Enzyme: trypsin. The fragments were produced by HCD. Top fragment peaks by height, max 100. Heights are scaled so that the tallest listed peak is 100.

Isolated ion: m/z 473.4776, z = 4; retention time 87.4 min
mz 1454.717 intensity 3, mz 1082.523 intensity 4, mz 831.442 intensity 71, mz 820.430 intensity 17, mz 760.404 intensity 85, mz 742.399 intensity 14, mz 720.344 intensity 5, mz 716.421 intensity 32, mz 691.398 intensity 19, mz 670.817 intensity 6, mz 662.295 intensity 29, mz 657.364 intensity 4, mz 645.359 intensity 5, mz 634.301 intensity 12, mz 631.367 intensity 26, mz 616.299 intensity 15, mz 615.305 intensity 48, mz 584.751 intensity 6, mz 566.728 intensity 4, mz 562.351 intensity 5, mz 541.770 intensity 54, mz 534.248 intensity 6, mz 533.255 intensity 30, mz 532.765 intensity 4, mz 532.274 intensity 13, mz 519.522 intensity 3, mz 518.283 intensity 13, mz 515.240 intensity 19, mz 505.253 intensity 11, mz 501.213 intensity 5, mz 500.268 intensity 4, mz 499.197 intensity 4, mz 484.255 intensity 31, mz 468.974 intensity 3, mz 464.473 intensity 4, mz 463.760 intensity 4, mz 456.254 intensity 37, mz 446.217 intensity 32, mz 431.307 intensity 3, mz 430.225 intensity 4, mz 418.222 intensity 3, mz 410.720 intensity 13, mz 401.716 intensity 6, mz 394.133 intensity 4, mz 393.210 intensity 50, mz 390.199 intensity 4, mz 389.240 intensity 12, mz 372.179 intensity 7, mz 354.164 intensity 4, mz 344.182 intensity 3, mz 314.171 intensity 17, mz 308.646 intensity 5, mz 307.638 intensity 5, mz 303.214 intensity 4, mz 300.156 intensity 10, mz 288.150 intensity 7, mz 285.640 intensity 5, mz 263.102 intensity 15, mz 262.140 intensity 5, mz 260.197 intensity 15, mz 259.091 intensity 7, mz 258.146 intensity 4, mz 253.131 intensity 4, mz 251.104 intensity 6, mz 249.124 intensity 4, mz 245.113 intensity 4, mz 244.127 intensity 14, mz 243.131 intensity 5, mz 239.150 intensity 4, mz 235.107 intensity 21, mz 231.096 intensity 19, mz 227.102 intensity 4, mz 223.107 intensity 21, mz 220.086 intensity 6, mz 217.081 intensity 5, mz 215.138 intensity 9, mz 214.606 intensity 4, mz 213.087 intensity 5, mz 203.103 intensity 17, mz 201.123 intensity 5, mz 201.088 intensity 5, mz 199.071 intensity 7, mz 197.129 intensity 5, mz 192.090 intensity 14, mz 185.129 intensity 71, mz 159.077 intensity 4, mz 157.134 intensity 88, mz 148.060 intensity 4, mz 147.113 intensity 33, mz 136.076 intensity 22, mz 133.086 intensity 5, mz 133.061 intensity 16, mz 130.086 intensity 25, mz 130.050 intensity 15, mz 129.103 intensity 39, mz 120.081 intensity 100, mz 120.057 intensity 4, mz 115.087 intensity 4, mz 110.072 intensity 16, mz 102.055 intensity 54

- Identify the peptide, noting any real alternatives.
  RMTGSEFDFEEMKRK, 99%

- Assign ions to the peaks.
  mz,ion
120.081,imm. F
102.055,imm. E
541.770,y8²⁺
615.305,y9²⁺
129.103,y1-H2O
147.113,y1
446.217,b4
484.255,y7²⁺
533.255,b5
662.295,b6
130.086,y1-NH3
691.398,y5
515.240,b5-H2O
820.430,y6
410.720,y6²⁺
634.301,a6
505.253,a5
288.150,b2
670.817,y10-H2O²⁺
401.716,y6-H2O²⁺
562.351,y4
303.214,y2
1082.523,y8
214.606,b4-H2O²⁺
532.765,y8-H2O²⁺
468.974,prec-H2O⁴⁺
431.307,y3
418.222,a4

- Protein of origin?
  Rab GDP dissociation inhibitor beta (GDI2, P50395), residues 423 to 437.

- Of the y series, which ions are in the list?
  y1, y2, y3, y4, y5, y6, y7, y8 and y9.

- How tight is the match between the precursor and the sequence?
  By calculation the m/z is 473.4764, which means an error of +2.6 ppm.